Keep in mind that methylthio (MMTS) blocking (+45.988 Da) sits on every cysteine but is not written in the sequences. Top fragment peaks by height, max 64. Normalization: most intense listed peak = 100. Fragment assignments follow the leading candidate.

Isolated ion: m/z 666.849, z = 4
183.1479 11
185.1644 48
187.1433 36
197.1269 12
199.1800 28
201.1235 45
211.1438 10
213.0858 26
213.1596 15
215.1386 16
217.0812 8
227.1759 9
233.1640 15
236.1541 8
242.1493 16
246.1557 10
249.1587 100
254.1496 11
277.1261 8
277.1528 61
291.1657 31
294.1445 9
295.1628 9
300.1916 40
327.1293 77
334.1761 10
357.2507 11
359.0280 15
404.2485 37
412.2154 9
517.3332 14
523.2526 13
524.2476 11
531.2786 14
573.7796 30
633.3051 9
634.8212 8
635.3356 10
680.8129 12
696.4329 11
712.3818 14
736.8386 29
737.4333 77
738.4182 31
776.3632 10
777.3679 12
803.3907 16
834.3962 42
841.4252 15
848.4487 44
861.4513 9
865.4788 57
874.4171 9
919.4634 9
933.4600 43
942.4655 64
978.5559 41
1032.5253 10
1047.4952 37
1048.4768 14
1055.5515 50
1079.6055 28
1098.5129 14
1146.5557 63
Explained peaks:
m/z 291.1657: y3
m/z 327.1293: internal PDN
m/z 334.1761: internal GYL
m/z 404.2485: y4
m/z 517.3332: y5
m/z 524.2476: b8 2+
m/z 573.7796: b9 2+
m/z 736.8386: b12 2+
m/z 848.4487: y8-NH3
m/z 865.4788: y8
m/z 978.5559: y9
m/z 1047.4952: b8
m/z 1079.6055: y10
m/z 1146.5557: b9
Top candidate: YKDHFQLDVPDNLTLQGYLLGSK (good, 90%)
Modifications: none
Molecular formula: C122H186N30O37
Intensity explained: 32%
Bonds covered: 9 of 22
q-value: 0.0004
Protein: Transcriptional regulatory protein SAP30 (SAP30, P38429)
Protein positions: 115-137
Neutral mass: 2663.367 Da
Order not fixed by the main ion series: Y1-D8, P10-N12, Q16-Y18, G21-K23

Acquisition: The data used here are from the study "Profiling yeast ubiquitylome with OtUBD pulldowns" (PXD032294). Species of origin: Saccharomyces cerevisiae. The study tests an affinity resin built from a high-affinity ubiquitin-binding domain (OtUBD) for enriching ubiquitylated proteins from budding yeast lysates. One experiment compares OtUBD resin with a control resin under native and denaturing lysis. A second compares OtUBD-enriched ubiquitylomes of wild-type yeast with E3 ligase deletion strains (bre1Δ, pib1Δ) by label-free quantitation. Experimental condition: material: whole cell lysate, affinity pulldown eluate; medium: YPD; time: mid-exponential phase. Proteins were cut into peptides with trypsin. For these measurements the instrument was Q Exactive.